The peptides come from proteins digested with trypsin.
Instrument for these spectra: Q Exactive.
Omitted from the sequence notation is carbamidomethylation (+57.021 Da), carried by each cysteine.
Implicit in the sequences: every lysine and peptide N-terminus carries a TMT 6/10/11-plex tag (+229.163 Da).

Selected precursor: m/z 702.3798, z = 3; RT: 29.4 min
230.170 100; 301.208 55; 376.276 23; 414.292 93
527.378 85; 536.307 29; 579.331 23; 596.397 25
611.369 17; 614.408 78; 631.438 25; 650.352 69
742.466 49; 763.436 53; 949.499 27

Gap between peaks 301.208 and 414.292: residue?
The observed gap, 113.084, agrees with the residue mass of leucine or isoleucine (L/I), 113.084.

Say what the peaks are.
376.276 y_1 | 536.307 y_2 | 650.352 y_3 | 763.436 y_4 | 949.499 y_6 | 301.208 b_1 | 414.292 b_2 | 527.378 b_3 | 614.408 b_4 | 742.466 b_5 | 596.397 b_4-18 | 230.170 whole tag

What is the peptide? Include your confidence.
ALLSQQTNAGELNCK 99%

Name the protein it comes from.
inorganic diphosphatase (ppa1b, Q568N9), residues 230 to 244.

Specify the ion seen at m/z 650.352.
The ion at m/z 650.352 is y_3, corresponding to the last 3 residues (NCK), charge 1+.

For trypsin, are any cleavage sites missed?
It has none.